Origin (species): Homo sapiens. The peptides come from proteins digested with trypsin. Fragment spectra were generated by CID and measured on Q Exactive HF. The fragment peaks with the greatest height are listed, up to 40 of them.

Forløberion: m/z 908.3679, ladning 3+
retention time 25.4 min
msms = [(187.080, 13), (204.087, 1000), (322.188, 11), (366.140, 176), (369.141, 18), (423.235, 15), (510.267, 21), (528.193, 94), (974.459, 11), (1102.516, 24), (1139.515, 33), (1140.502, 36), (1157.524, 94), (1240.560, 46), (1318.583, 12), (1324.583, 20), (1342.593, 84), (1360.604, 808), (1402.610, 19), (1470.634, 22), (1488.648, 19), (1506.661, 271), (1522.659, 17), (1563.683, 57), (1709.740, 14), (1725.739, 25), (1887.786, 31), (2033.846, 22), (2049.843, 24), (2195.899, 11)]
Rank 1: EEQFN(+1565.56)STFR
Confidence: very likely, 90%
Formula: C110H171N17O62; Error: +2.5 ppm; Explained intensity: 87%; Backbone bonds with an ion: 3 of 8; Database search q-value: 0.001; Taxon: Homo sapiens; Measured neutral mass: 2722.082 Da; Order not fixed by the main ion series: E1-N5, F8-R9
Matched peaks:
204.087	HexNAc
322.188	y2
366.140	HexHexNAc
369.141	b3-H2O
423.235	y3
510.267	y4
528.193	Hex2HexNAc
1157.524	Y0
1360.604	Y1
1506.661	Y1+Fuc
1563.683	Y2
1709.740	Y2+Fuc
1725.739	Y3
1887.786	Y4
2049.843	Y5